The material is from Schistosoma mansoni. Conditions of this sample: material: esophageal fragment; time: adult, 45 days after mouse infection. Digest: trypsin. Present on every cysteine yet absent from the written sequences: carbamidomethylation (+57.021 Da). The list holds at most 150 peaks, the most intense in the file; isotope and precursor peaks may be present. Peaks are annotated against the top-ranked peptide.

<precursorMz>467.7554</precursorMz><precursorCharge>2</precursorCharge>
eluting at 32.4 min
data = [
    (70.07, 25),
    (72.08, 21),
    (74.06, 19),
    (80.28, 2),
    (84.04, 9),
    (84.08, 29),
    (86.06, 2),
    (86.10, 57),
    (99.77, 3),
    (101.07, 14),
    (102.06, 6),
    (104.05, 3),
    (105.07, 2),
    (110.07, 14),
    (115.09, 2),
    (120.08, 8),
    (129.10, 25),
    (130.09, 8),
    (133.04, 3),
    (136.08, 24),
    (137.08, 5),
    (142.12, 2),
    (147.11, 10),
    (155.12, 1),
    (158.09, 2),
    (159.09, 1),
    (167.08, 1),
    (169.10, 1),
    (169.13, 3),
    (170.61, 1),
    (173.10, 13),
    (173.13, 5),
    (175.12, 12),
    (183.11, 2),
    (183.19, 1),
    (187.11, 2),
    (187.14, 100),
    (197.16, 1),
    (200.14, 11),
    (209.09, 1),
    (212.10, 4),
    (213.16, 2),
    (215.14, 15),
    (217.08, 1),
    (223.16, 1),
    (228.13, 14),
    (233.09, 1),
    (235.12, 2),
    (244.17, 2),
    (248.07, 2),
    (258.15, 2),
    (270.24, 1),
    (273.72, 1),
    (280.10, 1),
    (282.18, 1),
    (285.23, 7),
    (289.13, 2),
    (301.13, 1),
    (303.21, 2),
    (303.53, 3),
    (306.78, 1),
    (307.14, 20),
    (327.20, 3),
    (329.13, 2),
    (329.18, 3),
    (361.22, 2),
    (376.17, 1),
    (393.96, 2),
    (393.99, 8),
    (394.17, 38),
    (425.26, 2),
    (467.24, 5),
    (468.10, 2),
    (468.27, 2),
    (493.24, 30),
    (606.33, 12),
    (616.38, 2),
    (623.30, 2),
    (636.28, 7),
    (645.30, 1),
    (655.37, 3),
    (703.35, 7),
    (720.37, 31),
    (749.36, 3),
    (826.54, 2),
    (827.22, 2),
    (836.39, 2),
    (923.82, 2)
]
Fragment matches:
  147.11 y1+
  307.14 y2+
  394.17 y3+
  493.24 y4+
  606.33 y5+
  720.37 y6+
  215.14 b2+
  329.18 b3+
  129.10 y1-H2O+
  130.09 y1-NH3+
  289.13 y2-H2O+
  376.17 y3-H2O+
  703.35 y6-NH3+
  74.06 a1+
  187.14 a2+
  169.10 int. VS-H2O
  187.11 int. VS
  200.14 int. LN-CO
  213.16 int. IV
  228.13 int. LN
  248.07 int. SC
  327.20 int. NIV
  72.08 immonium V
  84.08 immonium K-NH3
  86.10 immonium L/I
  133.04 immonium C(cam)
Potential peptides: {"TLNIVSCK": 0.99}
Modifications: only the fixed ones
Elemental formula: C39H71N11O13S
Calculated mass: 933.4954 Da
Error: +1.0 ppm
Intensity explained: 65%
Backbone bonds with an ion: 6 of 7
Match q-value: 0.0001
Neutral mass: 933.496 Da